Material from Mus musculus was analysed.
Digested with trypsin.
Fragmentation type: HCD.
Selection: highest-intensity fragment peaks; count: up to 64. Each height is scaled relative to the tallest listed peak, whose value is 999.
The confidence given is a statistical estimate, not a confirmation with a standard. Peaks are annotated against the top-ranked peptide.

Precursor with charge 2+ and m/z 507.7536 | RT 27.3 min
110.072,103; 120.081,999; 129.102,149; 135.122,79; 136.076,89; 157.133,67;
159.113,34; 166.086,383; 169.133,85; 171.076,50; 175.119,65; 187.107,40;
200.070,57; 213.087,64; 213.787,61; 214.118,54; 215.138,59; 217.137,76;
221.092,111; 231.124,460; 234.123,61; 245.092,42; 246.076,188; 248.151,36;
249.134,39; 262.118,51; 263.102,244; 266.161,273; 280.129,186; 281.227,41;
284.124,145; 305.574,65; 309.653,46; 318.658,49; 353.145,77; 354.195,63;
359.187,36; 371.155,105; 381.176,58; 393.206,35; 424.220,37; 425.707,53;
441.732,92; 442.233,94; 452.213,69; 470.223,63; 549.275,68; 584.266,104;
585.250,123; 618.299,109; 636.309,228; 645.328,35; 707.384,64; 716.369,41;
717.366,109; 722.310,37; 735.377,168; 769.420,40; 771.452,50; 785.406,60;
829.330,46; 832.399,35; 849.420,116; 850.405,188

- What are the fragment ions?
  y(1)	166.086
y(2)	280.129
b(2)	266.161
b(5)	549.275
b(6)	636.309
b(6) 2+	318.658
b(7)	735.377
b(8)	849.420
y(2)-H2O	262.118
y(2)-NH3	263.102
b(2)-H2O	248.151
b(2)-NH3	249.134
b(6)-H2O	618.299
b(6)-H2O 2+	309.653
b(7)-H2O	717.366
b(7)-H2O 2+	359.187
b(8)-NH3	832.399
a(7)	707.384
int. SV-CO	159.113
int. SV	187.107
int. PD	213.087
int. VN	214.118
int. PDA	284.124
int. PDAS	371.155
int. PDASV	470.223
int. PDASVN	584.266
immonium H	110.072
immonium F	120.081

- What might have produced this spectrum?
  KHPDASVNF
P(correct): 99%

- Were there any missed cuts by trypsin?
  Missed sites: 1, after K1.

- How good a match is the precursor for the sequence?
  The theoretical m/z is 507.7538, which gives an error of -0.4 ppm.

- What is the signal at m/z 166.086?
  The signal at m/z 166.086 corresponds to y(1), namely the last residue (F), charge 1+.